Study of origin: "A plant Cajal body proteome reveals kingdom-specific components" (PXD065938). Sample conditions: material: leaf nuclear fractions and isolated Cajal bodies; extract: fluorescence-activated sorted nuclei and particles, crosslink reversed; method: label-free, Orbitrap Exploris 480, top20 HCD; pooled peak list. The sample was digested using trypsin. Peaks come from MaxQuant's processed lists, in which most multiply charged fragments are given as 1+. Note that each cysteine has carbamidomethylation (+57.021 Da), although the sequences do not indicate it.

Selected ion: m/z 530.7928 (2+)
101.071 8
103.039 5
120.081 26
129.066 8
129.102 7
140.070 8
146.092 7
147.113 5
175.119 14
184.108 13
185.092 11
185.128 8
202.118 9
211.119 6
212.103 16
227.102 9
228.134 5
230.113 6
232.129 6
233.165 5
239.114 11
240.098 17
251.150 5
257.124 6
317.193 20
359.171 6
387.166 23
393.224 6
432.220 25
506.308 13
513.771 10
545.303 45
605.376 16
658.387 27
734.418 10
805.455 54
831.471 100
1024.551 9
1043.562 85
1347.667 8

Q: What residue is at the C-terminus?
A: Arginine, R.

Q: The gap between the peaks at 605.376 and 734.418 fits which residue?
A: The residue matching the gap of 129.042 is glutamate (E), residue mass 129.043.

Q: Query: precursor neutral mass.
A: 1059.571 Da; that is (m/z − 1.00728) times 2.

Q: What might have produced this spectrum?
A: QTPEVLFAR
Match confidence: 0.99

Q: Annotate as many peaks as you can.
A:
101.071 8 a1
103.039 5 ?
120.081 26 immonium F
129.066 8 ?
129.102 7 ?
140.070 8 ?
146.092 7 ?
147.113 5 ?
175.119 14 y1
184.108 13 ?
185.092 11 ?
185.128 8 ?
202.118 9 a2
211.119 6 ?
212.103 16 b2-18
227.102 9 ?
228.134 5 ?
230.113 6 b2
232.129 6 ?
233.165 5 ?
239.114 11 ?
240.098 17 ?
251.150 5 ?
257.124 6 ?
317.193 20 ?
359.171 6 ?
387.166 23 ?
393.224 6 y3
432.220 25 ?
506.308 13 y4
513.771 10 ?
545.303 45 ?
605.376 16 y5
658.387 27 ?
734.418 10 y6
805.455 54 ?
831.471 100 y7
1024.551 9 ?
1043.562 85 ?
1347.667 8 ?